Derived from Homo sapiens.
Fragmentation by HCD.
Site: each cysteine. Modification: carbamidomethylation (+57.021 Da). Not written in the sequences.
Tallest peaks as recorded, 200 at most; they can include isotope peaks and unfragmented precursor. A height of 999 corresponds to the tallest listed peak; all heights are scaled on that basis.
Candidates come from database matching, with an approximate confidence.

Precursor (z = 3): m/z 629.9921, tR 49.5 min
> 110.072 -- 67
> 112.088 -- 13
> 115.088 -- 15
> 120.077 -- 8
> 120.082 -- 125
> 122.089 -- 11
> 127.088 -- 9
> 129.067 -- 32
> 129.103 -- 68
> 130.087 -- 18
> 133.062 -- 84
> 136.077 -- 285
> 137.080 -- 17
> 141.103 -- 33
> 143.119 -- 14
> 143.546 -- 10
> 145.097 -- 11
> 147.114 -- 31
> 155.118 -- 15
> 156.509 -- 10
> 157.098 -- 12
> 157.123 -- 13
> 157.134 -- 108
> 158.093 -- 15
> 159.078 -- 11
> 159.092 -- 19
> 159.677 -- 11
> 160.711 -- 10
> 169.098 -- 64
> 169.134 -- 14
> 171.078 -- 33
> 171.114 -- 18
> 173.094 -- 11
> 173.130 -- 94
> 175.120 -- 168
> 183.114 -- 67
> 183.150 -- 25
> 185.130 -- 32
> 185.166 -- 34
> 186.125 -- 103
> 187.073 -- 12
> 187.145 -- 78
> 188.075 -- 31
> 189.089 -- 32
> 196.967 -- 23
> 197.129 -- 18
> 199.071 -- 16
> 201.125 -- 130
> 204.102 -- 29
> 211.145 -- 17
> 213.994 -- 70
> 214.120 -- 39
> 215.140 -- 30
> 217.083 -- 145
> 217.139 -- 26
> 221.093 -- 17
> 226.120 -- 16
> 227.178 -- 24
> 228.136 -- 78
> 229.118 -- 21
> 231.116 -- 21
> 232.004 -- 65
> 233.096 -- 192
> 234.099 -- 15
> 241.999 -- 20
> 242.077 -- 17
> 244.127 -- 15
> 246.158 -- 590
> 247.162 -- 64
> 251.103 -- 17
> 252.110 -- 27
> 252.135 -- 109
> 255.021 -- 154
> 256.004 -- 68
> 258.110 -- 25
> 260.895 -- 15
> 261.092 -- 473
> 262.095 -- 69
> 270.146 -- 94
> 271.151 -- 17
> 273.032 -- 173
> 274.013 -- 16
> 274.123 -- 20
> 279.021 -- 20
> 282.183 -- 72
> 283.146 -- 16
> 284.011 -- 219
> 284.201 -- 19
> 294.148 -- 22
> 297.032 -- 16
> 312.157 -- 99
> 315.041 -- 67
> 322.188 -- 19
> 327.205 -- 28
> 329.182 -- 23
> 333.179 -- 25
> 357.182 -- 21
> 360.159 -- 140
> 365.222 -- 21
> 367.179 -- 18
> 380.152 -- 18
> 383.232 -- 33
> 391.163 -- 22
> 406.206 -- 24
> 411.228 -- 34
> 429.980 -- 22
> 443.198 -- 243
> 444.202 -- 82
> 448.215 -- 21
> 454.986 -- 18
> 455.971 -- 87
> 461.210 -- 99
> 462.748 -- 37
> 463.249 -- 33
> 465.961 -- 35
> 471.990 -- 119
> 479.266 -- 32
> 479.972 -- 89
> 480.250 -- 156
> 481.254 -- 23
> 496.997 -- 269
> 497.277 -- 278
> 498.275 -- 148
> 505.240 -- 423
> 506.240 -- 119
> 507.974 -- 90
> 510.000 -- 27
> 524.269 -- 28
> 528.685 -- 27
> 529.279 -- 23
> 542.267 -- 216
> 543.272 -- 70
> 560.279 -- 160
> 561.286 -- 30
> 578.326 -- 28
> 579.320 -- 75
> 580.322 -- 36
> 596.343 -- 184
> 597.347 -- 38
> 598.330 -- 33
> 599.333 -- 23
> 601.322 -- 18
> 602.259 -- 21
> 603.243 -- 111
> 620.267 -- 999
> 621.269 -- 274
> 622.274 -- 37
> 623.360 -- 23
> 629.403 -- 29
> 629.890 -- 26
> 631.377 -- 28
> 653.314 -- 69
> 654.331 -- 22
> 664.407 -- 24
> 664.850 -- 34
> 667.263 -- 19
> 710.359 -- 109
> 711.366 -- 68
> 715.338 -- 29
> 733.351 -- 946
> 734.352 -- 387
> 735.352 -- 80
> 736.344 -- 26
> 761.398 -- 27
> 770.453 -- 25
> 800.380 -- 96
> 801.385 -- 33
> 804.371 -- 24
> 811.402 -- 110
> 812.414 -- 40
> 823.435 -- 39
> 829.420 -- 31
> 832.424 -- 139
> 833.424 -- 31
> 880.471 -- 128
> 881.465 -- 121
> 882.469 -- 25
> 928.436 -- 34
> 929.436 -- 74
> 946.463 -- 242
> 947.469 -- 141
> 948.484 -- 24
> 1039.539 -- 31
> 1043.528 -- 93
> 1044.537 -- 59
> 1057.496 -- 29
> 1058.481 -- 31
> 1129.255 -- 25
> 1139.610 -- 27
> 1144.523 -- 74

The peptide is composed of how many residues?
18 residues in total.

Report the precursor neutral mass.
The m/z less the proton mass (1.00728), all multiplied by 3, is 1886.954 Da.

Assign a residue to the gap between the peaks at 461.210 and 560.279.
With a residue mass of 99.068, valine (V) matches the gap of 99.069.

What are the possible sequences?
MEVTVPATLNVLN(+0.98)GSDAR
Chance of being right: 99%
Other contenders: -

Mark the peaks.
620.27 -> y6, 733.35 -> y7, 246.16 -> y2, 261.09 -> b2, 505.24 -> y5, 734.35 -> y7 13C, 497.28 -> PATLN internal, 621.27 -> y6 13C, 443.20 -> b4-H2O, 946.46 -> y9, 542.27 -> b5-H2O, 233.10 -> a2, 596.34 -> PATLNV internal, 175.12 -> y1, 560.28 -> b5, 947.47 -> y9 13C, 360.16 -> b3, 832.42 -> y8, 201.13 -> VT internal, 506.24 -> y5 13C, 603.24 -> y6-NH3, 811.40 -> b8-H2O, 252.14 -> PAT-H2O internal, 710.36 -> b7-H2O, 186.13 -> NV-CO internal, 461.21 -> b4, 173.13 -> VT-CO internal, 270.15 -> PAT internal, 444.20 -> b4-H2O 13C, 735.35 -> y7 13C2, 228.14 -> LN internal, 187.15 -> TL-CO internal, 929.44 -> y9-NH3, 543.27 -> b5-H2O 13C, 262.10 -> b2 13C, 711.37 -> b7-H2O 13C, 183.11 -> VT-H2O internal, 247.16 -> y2 13C, 169.10 -> PA internal, 214.12 -> NV internal, 597.35 -> PATLNV internal 13C, 622.27 -> y6 13C2, 664.85 -> y13^2+, 383.23 -> PATL internal, 141.10 -> PA-CO internal, 833.42 -> y8 13C, 829.42 -> b8, 561.29 -> b5 13C, 215.14 -> TL internal, 715.34 -> y7-H2O, 327.21 -> LNV internal, 329.18 -> TLN internal, 229.12 -> EV internal, 602.26 -> y6-H2O, 448.22 -> y4, 367.18 -> y7^2+, 197.13 -> VP internal, 271.15 -> PAT internal 13C, 158.09 -> y1-NH3, 234.10 -> a2 13C, 169.13 -> VP-CO internal, 112.09 -> imm. R-NH3, 187.07 -> DA internal, 145.10 -> AT-CO internal, 173.09 -> AT internal, 159.08 -> DA-CO internal

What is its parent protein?
Sodium channel regulatory subunit beta-2 (SCN2B, O60939), residues 30 to 47.

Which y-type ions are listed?
y1, y2, y4, y5, y6, y7, y8, y9 and y13.